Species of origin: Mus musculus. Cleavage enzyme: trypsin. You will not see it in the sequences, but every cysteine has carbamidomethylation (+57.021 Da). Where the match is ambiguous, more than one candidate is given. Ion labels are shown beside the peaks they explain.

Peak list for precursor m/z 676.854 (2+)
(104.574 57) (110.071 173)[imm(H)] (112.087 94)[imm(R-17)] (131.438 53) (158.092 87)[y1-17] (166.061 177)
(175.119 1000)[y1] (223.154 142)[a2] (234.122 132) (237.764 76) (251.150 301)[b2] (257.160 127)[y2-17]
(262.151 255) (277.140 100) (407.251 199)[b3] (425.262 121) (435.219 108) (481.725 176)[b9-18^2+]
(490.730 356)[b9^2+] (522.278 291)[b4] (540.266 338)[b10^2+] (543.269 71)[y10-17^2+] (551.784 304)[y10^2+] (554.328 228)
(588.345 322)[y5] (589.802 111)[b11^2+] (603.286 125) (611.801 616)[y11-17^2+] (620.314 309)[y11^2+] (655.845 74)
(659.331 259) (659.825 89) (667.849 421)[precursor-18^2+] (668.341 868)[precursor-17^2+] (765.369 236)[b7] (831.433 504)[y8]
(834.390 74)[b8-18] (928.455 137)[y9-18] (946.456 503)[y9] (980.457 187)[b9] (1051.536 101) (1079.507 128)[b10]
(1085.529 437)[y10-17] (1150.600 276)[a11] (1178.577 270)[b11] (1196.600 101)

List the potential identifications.
IHRDGGESQVVR
Probability: 99%

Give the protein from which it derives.
Low-density lipoprotein receptor-related protein 2 (Lrp2, A2ARV4), residues 2262 to 2273.

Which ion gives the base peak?
m/z 175.119 represents y1, namely the last residue (R), charge 1+.